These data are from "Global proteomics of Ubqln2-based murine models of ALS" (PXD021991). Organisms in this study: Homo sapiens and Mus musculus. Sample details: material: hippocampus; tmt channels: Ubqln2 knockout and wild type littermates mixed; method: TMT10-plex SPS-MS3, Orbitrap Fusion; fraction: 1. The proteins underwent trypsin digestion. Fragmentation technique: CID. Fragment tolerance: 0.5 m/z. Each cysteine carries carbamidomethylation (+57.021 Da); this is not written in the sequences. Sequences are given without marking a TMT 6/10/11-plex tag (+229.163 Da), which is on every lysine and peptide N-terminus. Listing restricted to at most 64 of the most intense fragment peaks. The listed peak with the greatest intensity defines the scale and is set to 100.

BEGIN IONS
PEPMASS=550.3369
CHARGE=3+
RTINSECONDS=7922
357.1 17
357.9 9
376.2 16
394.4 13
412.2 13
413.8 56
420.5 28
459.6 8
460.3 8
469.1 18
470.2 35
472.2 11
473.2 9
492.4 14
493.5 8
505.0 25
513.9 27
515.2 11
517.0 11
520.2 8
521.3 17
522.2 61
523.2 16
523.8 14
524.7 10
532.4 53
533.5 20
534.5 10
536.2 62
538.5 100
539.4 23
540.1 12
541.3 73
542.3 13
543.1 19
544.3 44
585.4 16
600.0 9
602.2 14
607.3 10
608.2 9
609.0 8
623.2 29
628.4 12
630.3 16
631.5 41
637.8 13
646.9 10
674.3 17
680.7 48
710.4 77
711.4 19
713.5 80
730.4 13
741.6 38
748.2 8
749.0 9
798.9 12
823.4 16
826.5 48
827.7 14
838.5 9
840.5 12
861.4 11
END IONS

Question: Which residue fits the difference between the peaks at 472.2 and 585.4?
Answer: Observed difference: 113.2. Matching residue: leucine or isoleucine (L/I). Residue mass: 113.1.

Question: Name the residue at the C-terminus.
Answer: R, that is, arginine.

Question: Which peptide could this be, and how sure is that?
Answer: ELLQLLSTPHLR
P(correct): 0.99

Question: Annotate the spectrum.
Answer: 412.2 (y7^2) | 469.1 (y8^2) | 470.2 (b6^2) | 472.2 (b2) | 513.9 (b7^2) | 522.2 (y4) | 523.2 (y4 iso1) | 544.3 (precursor-18^3) | 585.4 (b3) | 623.2 (y5) | 710.4 (y6) | 711.4 (y6 iso1) | 713.5 (b4) | 823.4 (y7) | 826.5 (b5) | 827.7 (b5 iso1)

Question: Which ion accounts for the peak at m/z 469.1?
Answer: m/z 469.1 represents y8^2, namely the last 8 residues (LLSTPHLR), charge 2+.